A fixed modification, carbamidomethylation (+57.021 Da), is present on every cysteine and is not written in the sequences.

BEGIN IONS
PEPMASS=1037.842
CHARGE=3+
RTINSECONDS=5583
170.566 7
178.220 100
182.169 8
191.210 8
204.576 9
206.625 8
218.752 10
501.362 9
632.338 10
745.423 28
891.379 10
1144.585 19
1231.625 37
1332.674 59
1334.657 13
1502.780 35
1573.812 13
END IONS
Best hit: IYK[GG]LNEDMACSVAGITSDANVLTNELR - 0.90
Mods: a diglycine remnant of ubiquitin on K3; Molecular formula: C130H215N37O47S2; Theoretical neutral mass: 3110.5012 Da; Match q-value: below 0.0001; Protein match: Proteasome subunit alpha type-4 (PSMA4, P25789); Residues: 65-91
Ions assigned: 632.34: y5+; 745.42: y6+; 1144.59: y10+; 1231.63: y11+; 1332.67: y12+; 1502.78: y14+; 1573.81: y15+

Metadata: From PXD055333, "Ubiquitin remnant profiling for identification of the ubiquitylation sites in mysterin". Organism(s): Homo sapiens. Experimental condition: strain: HEK293T; material: cells; genotype: mysterin RING finger mutant (H4014N) overexpression; extract: K-ε-GG ubiquitin remnant peptide enrichment. Proteolytic enzyme: trypsin. The fragmentation method was HCD, and the measurements were made on Orbitrap Fusion Lumos.